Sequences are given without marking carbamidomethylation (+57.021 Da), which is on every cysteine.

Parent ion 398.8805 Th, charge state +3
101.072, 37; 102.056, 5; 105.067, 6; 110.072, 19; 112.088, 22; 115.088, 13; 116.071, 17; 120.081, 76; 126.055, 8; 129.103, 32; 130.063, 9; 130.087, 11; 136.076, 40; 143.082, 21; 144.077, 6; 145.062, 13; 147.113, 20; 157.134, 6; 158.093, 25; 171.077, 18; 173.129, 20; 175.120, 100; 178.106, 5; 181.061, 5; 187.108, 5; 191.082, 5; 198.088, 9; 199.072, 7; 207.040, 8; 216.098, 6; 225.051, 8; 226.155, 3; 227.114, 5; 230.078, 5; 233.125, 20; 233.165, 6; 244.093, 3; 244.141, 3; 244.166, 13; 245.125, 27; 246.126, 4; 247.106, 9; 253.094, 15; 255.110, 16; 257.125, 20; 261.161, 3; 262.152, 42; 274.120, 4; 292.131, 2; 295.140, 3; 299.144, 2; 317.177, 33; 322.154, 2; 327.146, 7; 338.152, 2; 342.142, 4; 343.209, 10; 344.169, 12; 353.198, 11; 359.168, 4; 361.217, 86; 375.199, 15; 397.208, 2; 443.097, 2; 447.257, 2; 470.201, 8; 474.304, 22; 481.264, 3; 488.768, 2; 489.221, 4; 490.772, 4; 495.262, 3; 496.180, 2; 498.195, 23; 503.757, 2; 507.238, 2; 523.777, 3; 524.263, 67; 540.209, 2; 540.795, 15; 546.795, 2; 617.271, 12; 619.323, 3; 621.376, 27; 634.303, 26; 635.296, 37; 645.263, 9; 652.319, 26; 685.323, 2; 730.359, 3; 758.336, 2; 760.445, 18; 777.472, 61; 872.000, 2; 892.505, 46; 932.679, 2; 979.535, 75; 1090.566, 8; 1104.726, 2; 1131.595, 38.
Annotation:
y1+	175.120
y3+	361.217
F immonium	120.081
y8+	979.535
y6+	777.472
y7+	892.505
y2+	262.152
y2-NH3+	245.125
y5+	621.376
y1-NH3+	158.093
R-NH3 immonium	112.088
y4+	474.304
y6-NH3+	760.445
y9++	540.795
y3-H2O+	343.209
b2-H2O+	198.088
b2-NH3+	199.072
internal-FI-CO	233.165
b2+	216.098
internal-VS	187.108
internal-SDR	359.168
y8-H2O++	481.264
internal-FI	261.161
y2-H2O+	244.141
Suggested sequence: NTSDRFIVSR
Confidence: high
Modifications: none; Bond coverage: 9 of 9; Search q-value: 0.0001; Protein match: Large ribosomal subunit protein uL2 (rplB, A0AA87NP29); Position in protein: 262-271; Precursor neutral mass: 1193.620 Da; Order not fixed by the main ion series: none

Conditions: Cleavage enzyme: trypsin. Instrument used: Q Exactive.